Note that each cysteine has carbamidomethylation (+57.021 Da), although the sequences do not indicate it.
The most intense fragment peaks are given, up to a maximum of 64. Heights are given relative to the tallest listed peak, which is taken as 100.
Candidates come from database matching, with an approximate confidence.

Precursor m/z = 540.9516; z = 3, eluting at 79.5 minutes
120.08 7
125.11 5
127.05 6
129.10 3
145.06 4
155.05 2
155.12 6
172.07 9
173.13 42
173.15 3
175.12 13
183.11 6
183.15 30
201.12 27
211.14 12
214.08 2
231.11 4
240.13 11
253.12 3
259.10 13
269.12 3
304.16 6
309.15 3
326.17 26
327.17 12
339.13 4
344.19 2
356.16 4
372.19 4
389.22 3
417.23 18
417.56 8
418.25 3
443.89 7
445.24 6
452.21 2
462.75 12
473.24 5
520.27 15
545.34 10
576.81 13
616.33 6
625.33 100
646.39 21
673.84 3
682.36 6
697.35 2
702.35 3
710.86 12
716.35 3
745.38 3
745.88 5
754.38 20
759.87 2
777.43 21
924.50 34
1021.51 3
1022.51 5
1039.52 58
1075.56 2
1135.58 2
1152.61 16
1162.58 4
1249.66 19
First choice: LSGNPLDFMTKLER [very high, 99%]
Mods: none | Chemical formula: C71H117N19O22S | Precursor error: -0.7 ppm | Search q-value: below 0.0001 | Protein's organism: Dicentrarchus labrax | Order taken from the database: K11-L12
Ion assignments: 625.33 y10^2+, 1039.52 y8, 173.13 a2, 924.50 y7, 183.15 int. PL-28, 201.12 b2, 326.17 int. PLD, 777.43 y6, 646.39 y5, 754.38 y13^2+, 1249.66 y10, 1152.61 y9, 520.27 y8^2+, 175.12 y1, 576.81 y9^2+, 259.10 int. SGN, 211.14 int. PL, 710.86 y12^2+, 462.75 y7^2+, 240.13 b3-18, 545.34 y4, 172.07 int. GN, 120.08 immonium F, 183.11 b2-18, 304.16 y2, 127.05 int. SG-18, 682.36 y11^2+, 616.33 y10-18^2+, 473.24 int. PLDF, 745.88 y13-18^2+ isotope, 145.06 int. SG, 372.19 b4, 356.16 int. SGNP, 269.12 int. GNP, 1021.51 y8-18, 745.38 y13-18^2+, 702.35 y12-17^2+, 389.22 y6^2+, 673.84 y11-17^2+, 1135.58 y9-17, 344.19 a4, 697.35 b7, 452.21 b5-17

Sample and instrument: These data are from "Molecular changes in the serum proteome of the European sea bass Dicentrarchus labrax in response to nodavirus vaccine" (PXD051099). This sample is of Dicentrarchus labrax origin. The study characterises the serum proteome of European sea bass by shotgun proteomics and compares serum from fish vaccinated against red-spotted grouper nervous necrosis nodavirus (RGNNV) with serum from unvaccinated fish. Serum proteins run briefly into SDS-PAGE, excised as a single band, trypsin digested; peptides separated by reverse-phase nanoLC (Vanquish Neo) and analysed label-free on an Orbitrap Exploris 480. Sample conditions: material: blood serum. The enzyme used for digestion was trypsin. Note that the instrument was Orbitrap Exploris 480.